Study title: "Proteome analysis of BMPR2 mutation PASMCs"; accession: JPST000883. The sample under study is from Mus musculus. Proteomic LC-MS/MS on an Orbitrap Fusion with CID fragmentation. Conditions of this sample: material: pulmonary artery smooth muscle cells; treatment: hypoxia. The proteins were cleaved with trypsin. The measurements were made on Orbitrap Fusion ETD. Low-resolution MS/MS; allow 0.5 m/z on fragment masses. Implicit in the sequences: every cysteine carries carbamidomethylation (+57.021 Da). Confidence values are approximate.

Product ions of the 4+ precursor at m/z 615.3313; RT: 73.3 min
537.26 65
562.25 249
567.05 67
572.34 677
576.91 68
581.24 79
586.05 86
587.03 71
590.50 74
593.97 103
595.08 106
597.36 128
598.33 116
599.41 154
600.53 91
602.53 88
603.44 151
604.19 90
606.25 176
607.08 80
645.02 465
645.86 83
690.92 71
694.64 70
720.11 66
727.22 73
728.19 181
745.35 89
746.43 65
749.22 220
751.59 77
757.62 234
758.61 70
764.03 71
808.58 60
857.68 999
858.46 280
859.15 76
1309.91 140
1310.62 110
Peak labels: 567.05: y10++ | 572.34: y16+++ | 576.91: b11-H2O++ | 586.05: b11++ | 599.41: y5-NH3 or b6-NH3 | 645.02: y12++ | 690.92: y19+++ | 694.64: y13++ | 727.22: b7-H2O | 745.35: b7 | 757.62: y21+++ | 857.68: y16++
Plausible peptides:
- GMSLNLEPDNVGVVVFGNDKLIK, probability 0.90
Modifications: none
Formula: C109H180N28O34S
Precursor mass error: +1.0 ppm
Intensity explained: 49%
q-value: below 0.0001
Protein match: ATP synthase F(1) complex subunit alpha, mitochondrial (Atp5f1a, Q03265)
Position in protein: 104-126
Species: Mus musculus
Precursor neutral mass: 2457.296 Da
Order not shown by the fragments: G1-M2, S3-L4, N5-E7, P8-N10, G12-V13, V14-K23